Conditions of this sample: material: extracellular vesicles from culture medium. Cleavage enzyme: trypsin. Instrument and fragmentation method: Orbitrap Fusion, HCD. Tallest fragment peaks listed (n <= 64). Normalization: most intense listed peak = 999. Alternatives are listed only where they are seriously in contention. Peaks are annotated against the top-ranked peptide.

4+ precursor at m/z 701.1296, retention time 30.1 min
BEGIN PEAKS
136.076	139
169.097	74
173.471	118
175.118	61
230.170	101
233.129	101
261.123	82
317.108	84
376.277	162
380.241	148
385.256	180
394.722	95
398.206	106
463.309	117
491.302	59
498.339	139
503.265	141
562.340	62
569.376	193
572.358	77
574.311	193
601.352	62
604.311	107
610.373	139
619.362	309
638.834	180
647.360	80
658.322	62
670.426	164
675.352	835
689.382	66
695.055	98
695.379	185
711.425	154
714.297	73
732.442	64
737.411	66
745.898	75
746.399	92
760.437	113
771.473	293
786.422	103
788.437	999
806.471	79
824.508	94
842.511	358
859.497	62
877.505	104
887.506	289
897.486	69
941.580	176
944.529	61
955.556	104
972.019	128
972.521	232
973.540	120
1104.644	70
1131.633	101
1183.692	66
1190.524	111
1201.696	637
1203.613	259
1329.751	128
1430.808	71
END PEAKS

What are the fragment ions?
y1+: 175.12
y3+: 385.26
y4+: 498.34
y5+: 569.38
y6+: 670.43
y7+: 771.47
y8+: 842.51
y9+: 941.58
y10+: 1104.64
y11+: 1201.70
y11++: 601.35
y13+: 1329.75
y14+: 1430.81
b3+: 503.27
b4+: 604.31
b5+: 675.35
b6+: 788.44
b7+: 887.51
b8+: 944.53
b11+: 1203.61
y8-H2O+: 824.51
y11-H2O+: 1183.69
b5-NH3+: 658.32
a5+: 647.36
a6+: 760.44
internal PA: 169.10
internal PY-CO: 233.13
internal PY: 261.12
internal GGSD: 317.11
internal PATGA: 398.21
immonium Y: 136.08
cleaved tag: 230.17

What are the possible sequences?
(+229.16)-TGN(+0.98)TALVGGSDPATGAPYVATTALPIR
Posterior probability: 0.95

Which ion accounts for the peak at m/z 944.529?
That peak, m/z 944.529, is b8+: the first 8 residues (TGNTALVG), charge 1+.